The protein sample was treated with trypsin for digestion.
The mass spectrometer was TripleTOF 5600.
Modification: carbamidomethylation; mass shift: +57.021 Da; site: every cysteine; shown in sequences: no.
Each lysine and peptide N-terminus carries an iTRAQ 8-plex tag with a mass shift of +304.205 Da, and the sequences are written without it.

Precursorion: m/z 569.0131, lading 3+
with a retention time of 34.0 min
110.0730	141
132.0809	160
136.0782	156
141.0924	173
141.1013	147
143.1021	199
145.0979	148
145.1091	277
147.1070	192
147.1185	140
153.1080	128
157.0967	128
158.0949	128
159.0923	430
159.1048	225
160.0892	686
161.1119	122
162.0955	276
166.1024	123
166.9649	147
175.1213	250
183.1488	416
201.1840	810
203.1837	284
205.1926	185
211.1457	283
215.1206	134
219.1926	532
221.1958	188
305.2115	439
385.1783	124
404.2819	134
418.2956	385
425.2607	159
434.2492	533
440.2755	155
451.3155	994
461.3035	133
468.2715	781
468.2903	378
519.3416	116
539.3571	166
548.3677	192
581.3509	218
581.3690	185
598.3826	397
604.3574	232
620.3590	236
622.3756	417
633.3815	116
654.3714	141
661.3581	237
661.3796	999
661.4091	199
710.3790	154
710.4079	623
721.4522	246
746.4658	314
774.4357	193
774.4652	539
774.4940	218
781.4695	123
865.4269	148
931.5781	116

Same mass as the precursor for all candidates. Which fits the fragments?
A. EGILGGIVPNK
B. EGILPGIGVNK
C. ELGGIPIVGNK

Answer: C

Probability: 90%
What each peak is:
- b4, 661.3796
- y1, 451.3155
- b5, 774.4652
- b1, 434.2492
- tag ion, 305.2115
- y3, 622.3756
- a5, 746.4658
- y4, 721.4522
- b3, 604.3574
- y6, 931.5781
- a2, 519.3416
- a4, 633.3815